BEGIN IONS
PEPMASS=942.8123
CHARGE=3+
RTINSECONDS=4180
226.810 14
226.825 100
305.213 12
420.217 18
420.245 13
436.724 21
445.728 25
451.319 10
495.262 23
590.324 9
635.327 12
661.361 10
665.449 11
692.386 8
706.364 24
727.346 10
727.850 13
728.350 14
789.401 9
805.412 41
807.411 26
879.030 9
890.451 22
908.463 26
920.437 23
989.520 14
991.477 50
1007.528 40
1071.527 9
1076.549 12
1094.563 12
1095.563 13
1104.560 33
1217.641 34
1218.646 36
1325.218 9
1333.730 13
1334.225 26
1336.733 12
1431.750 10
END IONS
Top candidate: (+304.21)-N(+0.98)GGTATTVSMGNGGVLLADSGAAVSGTR, probability 98%
Mods: a TMTpro tag on the N-terminus and deamidation on N1
Formula: C109[13C]7H197N33[15N]2O44S
Theoretical neutral mass: 2825.4150 Da
Precursor mass error: +0.0 ppm
Intensity explained: 59%
Bonds covered: 15 of 27
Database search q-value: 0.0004
Stretches of unproven order: G2-T4, M10-V15, S20-G21, A23-V24, S25-R28
Fragment ions: whole tag at 305.213, y(4) at 420.217, b(1) at 420.245, y(6) at 590.324, b(4) at 635.327, y(7) at 661.361, b(5) at 706.364, b(6)-18 at 789.401, y(9) at 805.412, b(6) at 807.411, b(7)-18 at 890.451, b(7) at 908.463, y(10) at 920.437, b(8)-18 at 989.520, y(11) at 991.477, b(8) at 1007.528, b(9)-18 at 1076.549, b(9) at 1094.563, b(9) isotope at 1095.563, y(12) at 1104.560, y(13) at 1217.641, y(13) isotope at 1218.646

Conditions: Enzyme used for proteolysis: trypsin. Instrument = Orbitrap Fusion Lumos.